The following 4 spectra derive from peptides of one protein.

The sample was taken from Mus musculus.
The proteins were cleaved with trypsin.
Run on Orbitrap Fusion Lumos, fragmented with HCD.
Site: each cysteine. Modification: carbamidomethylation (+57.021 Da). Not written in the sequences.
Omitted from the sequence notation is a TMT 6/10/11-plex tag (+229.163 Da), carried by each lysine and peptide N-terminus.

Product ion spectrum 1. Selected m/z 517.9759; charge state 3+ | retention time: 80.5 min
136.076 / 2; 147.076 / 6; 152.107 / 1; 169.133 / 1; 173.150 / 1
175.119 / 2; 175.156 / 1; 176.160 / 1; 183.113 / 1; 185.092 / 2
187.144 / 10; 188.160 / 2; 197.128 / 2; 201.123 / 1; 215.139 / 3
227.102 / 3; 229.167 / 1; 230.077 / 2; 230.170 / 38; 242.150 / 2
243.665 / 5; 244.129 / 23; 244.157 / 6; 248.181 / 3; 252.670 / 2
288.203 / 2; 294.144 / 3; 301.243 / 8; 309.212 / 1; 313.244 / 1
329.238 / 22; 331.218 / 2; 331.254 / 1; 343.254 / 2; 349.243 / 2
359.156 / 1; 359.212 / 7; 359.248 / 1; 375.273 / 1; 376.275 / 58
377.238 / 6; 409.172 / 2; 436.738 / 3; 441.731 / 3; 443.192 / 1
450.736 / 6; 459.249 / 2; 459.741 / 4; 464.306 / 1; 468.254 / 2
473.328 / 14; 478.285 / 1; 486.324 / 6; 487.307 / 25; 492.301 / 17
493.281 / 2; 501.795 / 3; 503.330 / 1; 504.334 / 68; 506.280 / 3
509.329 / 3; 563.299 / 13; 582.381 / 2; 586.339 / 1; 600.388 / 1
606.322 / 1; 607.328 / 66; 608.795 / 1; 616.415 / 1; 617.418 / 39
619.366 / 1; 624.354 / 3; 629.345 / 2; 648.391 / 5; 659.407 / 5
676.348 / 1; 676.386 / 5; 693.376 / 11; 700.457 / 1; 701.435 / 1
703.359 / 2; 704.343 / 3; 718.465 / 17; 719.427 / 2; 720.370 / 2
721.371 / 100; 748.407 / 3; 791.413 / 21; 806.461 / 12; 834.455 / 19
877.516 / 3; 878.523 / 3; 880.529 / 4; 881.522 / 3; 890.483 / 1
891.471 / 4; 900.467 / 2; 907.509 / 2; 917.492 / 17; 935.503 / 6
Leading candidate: VYDNLTLQK
Chance of being right: 0.99
Lower-ranked matches: none found
Peak identities:
y_1	376.28
y_2	504.33
y_2(2+)	252.67
y_3	617.42
y_3(2+)	309.21
y_4	718.47
b_1	329.24
b_2	492.30
b_3	607.33
b_4	721.37
b_5	834.46
b_6	935.50
y_1-NH3	359.25
y_2-H2O	486.32
y_2-NH3	487.31
y_2-NH3(2+)	244.16
y_3-NH3	600.39
y_4-H2O	700.46
y_4-NH3	701.44
b_4-H2O	703.36
b_4-NH3	704.34
b_6-H2O	917.49
a_1	301.24
a_2	464.31
a_4	693.38
a_5	806.46
a_6	907.51
internal LT-CO	187.14
internal LT-H2O	197.13
internal LT	215.14
internal DN	230.08
internal LQ	242.15
imm(Y)	136.08
cleaved tag	230.17

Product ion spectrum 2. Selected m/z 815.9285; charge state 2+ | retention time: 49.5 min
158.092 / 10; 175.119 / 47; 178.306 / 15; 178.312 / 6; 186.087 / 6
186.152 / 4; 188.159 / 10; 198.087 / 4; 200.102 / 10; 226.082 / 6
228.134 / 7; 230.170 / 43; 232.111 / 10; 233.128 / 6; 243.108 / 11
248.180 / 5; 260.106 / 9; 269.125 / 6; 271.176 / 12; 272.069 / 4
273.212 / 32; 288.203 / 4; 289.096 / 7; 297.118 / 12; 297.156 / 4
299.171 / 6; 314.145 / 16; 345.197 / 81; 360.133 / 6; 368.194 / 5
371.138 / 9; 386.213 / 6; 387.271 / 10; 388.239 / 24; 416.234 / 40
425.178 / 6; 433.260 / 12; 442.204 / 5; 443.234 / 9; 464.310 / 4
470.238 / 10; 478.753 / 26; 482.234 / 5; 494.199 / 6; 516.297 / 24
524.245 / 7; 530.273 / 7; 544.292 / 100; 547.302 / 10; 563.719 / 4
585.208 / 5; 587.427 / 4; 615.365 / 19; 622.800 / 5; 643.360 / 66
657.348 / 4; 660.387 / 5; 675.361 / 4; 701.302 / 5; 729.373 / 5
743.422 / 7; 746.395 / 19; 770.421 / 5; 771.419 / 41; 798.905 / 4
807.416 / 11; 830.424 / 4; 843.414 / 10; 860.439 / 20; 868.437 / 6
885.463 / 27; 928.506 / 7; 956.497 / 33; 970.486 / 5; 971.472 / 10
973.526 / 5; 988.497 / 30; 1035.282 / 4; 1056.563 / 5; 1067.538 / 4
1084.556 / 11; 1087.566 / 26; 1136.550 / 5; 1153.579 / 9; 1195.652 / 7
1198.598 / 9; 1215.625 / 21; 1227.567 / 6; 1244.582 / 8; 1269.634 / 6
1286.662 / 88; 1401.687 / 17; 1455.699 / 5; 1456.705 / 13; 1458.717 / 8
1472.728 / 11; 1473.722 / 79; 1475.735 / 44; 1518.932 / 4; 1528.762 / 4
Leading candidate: DAQVQNAQCVLR
Chance of being right: 0.99
Lower-ranked matches: none found
Peak identities:
y_1	175.12
y_2	288.20
y_3	387.27
y_4	547.30
y_5	675.36
y_6	746.40
y_7	860.44
y_8	988.50
y_9	1087.57
y_10	1215.63
y_11	1286.66
b_1	345.20
b_2	416.23
b_3	544.29
b_4	643.36
b_5	771.42
b_6	885.46
b_7	956.50
b_8	1084.56
b_9	1244.58
y_1-NH3	158.09
y_2-NH3	271.18
y_4-NH3	530.27
y_6-NH3	729.37
y_7-NH3	843.41
y_8-NH3	971.47
y_10-NH3	1198.60
y_11-NH3	1269.63
b_6-NH3	868.44
b_8-NH3	1067.54
b_9-NH3	1227.57
a_2	388.24
a_3	516.30
a_4	615.37
a_5	743.42
a_7	928.51
a_8	1056.56
precursor-NH3(2+)	807.42
internal NA	186.09
internal AQ	200.10
internal QV	228.13
internal CV-CO	232.11
internal QN	243.11
internal CV	260.11
internal QC	289.10
internal AQV	299.17
internal QNA	314.15
internal AQC	360.13
internal QNAQ	442.20
internal QVQN	470.24
cleaved tag	230.17

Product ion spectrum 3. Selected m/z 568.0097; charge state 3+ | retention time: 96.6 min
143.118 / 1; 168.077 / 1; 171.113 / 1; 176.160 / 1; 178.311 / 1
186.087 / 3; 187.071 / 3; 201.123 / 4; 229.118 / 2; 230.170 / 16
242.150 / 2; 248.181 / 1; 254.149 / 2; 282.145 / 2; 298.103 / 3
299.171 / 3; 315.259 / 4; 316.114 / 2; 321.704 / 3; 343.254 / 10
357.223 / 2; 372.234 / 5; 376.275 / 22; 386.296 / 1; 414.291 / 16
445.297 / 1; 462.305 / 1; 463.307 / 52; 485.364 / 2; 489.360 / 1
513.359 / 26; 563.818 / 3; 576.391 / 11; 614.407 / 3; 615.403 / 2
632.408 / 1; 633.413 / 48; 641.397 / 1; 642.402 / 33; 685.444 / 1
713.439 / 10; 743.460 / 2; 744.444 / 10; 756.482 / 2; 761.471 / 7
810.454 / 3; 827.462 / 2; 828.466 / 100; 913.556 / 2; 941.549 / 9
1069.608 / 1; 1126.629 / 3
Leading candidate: IAVEADLQGLSK
Chance of being right: 0.99
Lower-ranked matches: none found
Peak identities:
y_1	376.28
y_2	463.31
y_3	576.39
y_4	633.41
y_5	761.47
b_1	343.25
b_2	414.29
b_3	513.36
b_4	642.40
b_5	713.44
b_6	828.47
b_7	941.55
b_8	1069.61
b_9	1126.63
y_2-H2O	445.30
y_4-H2O	615.40
y_5-H2O	743.46
y_5-NH3	744.44
y_5-H2O(2+)	372.23
b_6-H2O	810.45
a_1	315.26
a_2	386.30
a_3	485.36
a_4	614.41
a_5	685.44
a_7	913.56
internal AV-CO	143.12
internal AV	171.11
internal QG	186.09
internal AD	187.07
internal LS	201.12
internal VE	229.12
internal LQ	242.15
internal EAD-H2O	298.10
internal LQG	299.17
internal EAD	316.11
cleaved tag	230.17

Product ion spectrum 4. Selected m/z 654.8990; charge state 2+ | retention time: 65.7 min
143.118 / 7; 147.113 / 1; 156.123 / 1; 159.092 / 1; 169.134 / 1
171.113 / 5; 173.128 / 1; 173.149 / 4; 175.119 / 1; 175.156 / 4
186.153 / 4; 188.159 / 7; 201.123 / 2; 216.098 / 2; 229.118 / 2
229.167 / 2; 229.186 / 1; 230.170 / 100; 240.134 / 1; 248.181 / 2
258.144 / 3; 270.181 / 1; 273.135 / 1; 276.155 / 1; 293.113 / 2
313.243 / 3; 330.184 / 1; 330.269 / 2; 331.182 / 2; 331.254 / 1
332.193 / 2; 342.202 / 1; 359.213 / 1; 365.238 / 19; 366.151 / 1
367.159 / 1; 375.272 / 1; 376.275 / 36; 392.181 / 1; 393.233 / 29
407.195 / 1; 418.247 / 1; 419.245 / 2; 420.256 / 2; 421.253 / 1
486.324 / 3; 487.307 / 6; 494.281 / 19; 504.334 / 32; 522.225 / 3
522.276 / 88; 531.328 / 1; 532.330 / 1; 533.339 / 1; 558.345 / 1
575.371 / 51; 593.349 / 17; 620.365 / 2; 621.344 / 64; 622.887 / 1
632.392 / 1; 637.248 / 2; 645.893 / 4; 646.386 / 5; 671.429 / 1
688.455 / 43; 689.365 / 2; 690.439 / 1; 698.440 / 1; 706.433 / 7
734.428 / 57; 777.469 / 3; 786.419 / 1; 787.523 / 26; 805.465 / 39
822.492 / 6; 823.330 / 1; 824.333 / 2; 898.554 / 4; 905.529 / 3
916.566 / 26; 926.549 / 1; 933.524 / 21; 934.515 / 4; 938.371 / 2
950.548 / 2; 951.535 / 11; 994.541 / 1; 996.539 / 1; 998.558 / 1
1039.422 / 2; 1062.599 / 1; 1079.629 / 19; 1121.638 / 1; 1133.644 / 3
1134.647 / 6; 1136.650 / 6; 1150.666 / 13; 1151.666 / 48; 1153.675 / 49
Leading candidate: YEVLAQK
Chance of being right: 0.99
Lower-ranked matches: none found
Peak identities:
y_1	376.28
y_2	504.33
y_3	575.37
y_4	688.46
y_5	787.52
y_6	916.57
b_1	393.23
b_2	522.28
b_3	621.34
b_4	734.43
b_5	805.47
b_6	933.52
y_2-H2O	486.32
y_2-NH3	487.31
y_3-NH3	558.35
y_4-NH3	671.43
y_6-H2O	898.55
a_1	365.24
a_2	494.28
a_3	593.35
a_4	706.43
a_5	777.47
a_6	905.53
precursor-H2O(2+)	645.89
precursor-NH3(2+)	646.39
internal EV-CO	201.12
internal EV	229.12
internal EVL	342.20
cleaved tag	230.17

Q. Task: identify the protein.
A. Keratin, type I cytoskeletal 20 (Krt20, Q9D312).

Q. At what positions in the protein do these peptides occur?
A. DAQVQNAQCVLR (140-151), IAVEADLQGLSK (174-185), VYDNLTLQK (186-194), YEVLAQK (253-259).

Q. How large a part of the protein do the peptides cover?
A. 9% coverage, from 40 of 431 residues.